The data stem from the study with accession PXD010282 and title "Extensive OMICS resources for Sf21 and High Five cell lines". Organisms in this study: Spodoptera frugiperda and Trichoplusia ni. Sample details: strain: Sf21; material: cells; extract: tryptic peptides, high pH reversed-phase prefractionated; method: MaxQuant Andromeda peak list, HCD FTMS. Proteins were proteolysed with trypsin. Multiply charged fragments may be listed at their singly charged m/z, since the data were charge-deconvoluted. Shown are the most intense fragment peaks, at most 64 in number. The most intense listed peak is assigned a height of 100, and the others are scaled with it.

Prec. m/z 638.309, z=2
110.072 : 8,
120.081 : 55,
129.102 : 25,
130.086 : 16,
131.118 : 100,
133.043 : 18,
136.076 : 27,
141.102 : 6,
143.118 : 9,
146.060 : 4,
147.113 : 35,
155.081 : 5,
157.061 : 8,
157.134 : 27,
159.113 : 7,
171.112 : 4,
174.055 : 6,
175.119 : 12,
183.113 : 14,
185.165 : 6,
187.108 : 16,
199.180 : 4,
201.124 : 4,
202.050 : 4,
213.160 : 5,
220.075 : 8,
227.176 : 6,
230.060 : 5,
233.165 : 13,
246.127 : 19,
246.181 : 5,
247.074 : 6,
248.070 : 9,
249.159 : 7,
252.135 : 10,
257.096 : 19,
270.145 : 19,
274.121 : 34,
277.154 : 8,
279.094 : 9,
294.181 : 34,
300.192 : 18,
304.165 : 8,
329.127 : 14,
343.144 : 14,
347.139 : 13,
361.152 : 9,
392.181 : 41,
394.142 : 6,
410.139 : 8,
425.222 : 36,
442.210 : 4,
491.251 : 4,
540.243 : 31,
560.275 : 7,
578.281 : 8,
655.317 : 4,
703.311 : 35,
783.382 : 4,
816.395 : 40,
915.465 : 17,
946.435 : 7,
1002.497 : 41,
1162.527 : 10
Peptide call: LC(+57.02)SVLYDMFK, probability 99%
Modified residues: carbamidomethylation on C2; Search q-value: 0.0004; Neutral mass: 1274.603 Da
Peak annotations: 120.081 imm(F), 129.102 y1-H2O, 130.086 y1-NH3, 133.043 imm(C(cam)), 136.076 imm(Y), 147.113 y1, 159.113 int(SV-CO), 185.165 int(VL-CO), 187.108 int(SV), 213.160 int(VL), 220.075 int(C(+57.02)S-CO), 230.060 int(C(+57.02)S-H2O), 246.127 a2, 247.074 int(DM), 248.070 int(C(+57.02)S), 274.121 b2, 277.154 y2-NH3, 294.181 y2, 300.192 int(SVL), 329.127 int(C(+57.02)SV-H2O), 343.144 b3-H2O, 347.139 int(C(+57.02)SV), 361.152 b3, 392.181 int(LYD), 394.142 int(DMF), 410.139 int(YDM), 425.222 y3, 442.210 b4-H2O, 491.251 int(VLYD), 540.243 y4, 703.311 y5, 816.395 y6, 915.465 y7, 1002.497 y8, 1162.527 y9